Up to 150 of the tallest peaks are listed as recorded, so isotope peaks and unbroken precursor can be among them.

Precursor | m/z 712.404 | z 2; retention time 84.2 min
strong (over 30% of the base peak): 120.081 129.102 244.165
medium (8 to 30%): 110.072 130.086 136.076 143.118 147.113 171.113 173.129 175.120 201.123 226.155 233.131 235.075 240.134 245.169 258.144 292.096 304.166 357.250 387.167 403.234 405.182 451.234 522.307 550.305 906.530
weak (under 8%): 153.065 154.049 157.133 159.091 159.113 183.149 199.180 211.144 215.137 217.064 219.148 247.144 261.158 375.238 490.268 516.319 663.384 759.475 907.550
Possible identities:
* LGSM(ox)IFGVFVIPK - 99%
Theoretical neutral mass: 1422.7945 Da
Intensity explained: 73%
Precursor neutral mass: 1422.793 Da
Order taken from the database: L1-G2, I5-F6, G7-V10
Explained peaks:
  120.08 immonium F
  129.10 y1-H2O+
  130.09 y1-NH3+
  143.12 a2+
  147.11 y1+
  171.11 b2+
  183.15 internal IP-CO
  211.14 internal IP
  217.06 internal SM(ox)-H2O
  219.15 internal VF-CO
  226.16 y2-H2O+
  235.08 internal SM(ox)
  240.13 b3-H2O+
  244.17 y2+
  245.17 y2+ isotope
  247.14 internal VF
  258.14 b3+
  261.16 internal IF
  292.10 internal GSM(ox)
  304.17 internal FGV
  357.25 y3+
  387.17 b4-H2O+
  403.23 internal GVFV
  405.18 b4+
  451.23 internal FGVF
  759.48 y7+

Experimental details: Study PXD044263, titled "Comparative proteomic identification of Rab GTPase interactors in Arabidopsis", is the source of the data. The material is from Arabidopsis thaliana. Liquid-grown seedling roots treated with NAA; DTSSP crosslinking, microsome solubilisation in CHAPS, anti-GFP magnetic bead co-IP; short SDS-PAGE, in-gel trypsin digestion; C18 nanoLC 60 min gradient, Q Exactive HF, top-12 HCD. Recorded for this sample: strain: Col-0; material: roots; treatment: naphthyl acetic acid; dose: 5 µM; time: 3 days after treatment (17 days growth); medium: 0.3x Murashige and Skoog, 1% sucrose, liquid; extract: anti-GFP co-immunoprecipitation of crosslinked microsomes. The digest was prepared with trypsin.